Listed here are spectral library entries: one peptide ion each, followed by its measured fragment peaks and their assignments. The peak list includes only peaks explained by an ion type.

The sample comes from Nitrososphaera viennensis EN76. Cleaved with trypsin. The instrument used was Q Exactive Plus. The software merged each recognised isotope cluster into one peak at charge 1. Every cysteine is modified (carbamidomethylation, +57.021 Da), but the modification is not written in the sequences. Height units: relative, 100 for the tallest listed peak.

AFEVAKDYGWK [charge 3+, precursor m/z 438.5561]
102.055 6 imm(E)
120.081 100 imm(F)
129.102 35 y_1-H2O
130.086 10 y_1-NH3
136.076 19 imm(Y)
147.113 9 y_1
159.092 10 imm(W)
191.118 71 a_2
219.113 6 b_2
249.125 4 int. FE-CO
277.118 7 int. FE
376.184 4 int. FEV
539.271 9 y_9-H2O++
548.273 3 y_9++
553.274 9 y_4
668.302 8 y_5
867.424 6 y_7
Confidence: firm

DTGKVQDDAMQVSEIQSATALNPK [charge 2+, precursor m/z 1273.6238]
186.124 40 int. GK
226.155 9 y_2-H2O
244.166 84 y_2
358.209 63 y_3
384.188 5 b_4-H2O
402.199 15 b_4
471.297 12 y_4
483.255 12 b_5-H2O
501.269 56 b_5
542.329 13 y_5
629.324 12 b_6
643.379 25 y_6
744.354 27 b_7
801.446 16 y_8
929.506 9 y_9
1042.589 7 y_10
1061.461 10 b_10
1189.511 12 b_11
1258.664 100 y_12
1265.114 12 precursor-NH3++
1288.597 24 b_12
1357.743 12 y_13
1485.785 14 y_14
1616.809 7 y_15
1617.772 9 b_15
1687.862 17 y_16
1917.901 23 y_18
2045.996 23 y_19
2145.014 8 y_20
Confidence: firm

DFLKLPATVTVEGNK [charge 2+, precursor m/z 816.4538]
120.081 1 imm(F)
129.102 69 y_1-H2O
130.086 1 y_1-NH3
147.113 4 y_1
235.107 15 a_2
242.186 21 int. LK
261.157 2 y_2
263.103 43 b_2
270.145 1 int. PAT
318.177 6 y_3
355.269 2 int. LKL
369.212 1 int. PATV
376.187 17 b_3
447.220 6 y_4
470.262 2 int. PATVT
504.280 4 b_4
546.291 2 y_5
589.372 4 a_5
599.356 13 b_5-H2O
617.365 37 b_5
647.335 7 y_6
847.452 2 y_8
918.486 1 y_9
997.526 2 y_10-H2O
1015.542 100 y_10
1128.627 25 y_11
Confidence: firm